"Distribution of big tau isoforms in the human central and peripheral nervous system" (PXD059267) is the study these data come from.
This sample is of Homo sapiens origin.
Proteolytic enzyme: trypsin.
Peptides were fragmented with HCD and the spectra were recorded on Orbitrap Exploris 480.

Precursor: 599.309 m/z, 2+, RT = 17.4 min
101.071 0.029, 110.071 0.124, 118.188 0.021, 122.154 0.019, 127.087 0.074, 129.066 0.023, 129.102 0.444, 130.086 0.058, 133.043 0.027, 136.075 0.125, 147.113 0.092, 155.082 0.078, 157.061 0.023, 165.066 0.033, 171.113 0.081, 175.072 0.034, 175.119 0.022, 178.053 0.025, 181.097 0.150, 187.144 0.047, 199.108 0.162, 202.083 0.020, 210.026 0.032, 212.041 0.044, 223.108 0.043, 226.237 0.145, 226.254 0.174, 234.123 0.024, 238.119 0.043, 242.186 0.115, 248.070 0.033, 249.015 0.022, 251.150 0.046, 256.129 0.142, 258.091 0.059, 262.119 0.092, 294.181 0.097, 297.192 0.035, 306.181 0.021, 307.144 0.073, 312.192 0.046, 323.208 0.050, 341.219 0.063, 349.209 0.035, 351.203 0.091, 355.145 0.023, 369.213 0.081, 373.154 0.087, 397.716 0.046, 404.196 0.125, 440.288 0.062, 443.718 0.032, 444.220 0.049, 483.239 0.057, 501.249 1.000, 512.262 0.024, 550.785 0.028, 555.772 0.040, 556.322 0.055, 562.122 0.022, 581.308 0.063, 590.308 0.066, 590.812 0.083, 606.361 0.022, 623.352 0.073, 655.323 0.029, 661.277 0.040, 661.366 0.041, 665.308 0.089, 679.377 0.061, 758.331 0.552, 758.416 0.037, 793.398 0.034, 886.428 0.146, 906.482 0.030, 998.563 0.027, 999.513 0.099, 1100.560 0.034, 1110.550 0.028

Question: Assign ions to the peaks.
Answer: 501.249 y4 | 758.331 y6 | 129.102 y1-H2O | 199.108 b2 | 181.097 b2-H2O | 886.428 y7 | 404.196 y3 | 242.186 internal IK | 999.513 y8 | 294.181 b3-H2O | 147.113 y1 | 590.812 p-H2O^2+ 13C | 171.113 a2 | 307.144 y2 | 590.308 p-H2O^2+ | 440.288 b4 | 258.091 internal PC[Carbamidomethyl] | 130.086 y1-NH3 | 483.239 y4-H2O | 312.192 b3 | 397.716 b7^2+ | 661.277 y5 | 1100.560 y9 | 443.718 y7^2+ | 550.785 y9^2+ | 133.043 Imm-C(cam) | 355.145 internal PC[Carbamidomethyl]P

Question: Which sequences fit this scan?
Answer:
- PTIKPC[Carbamidomethyl]PPC[Carbamidomethyl]K	confident, 99%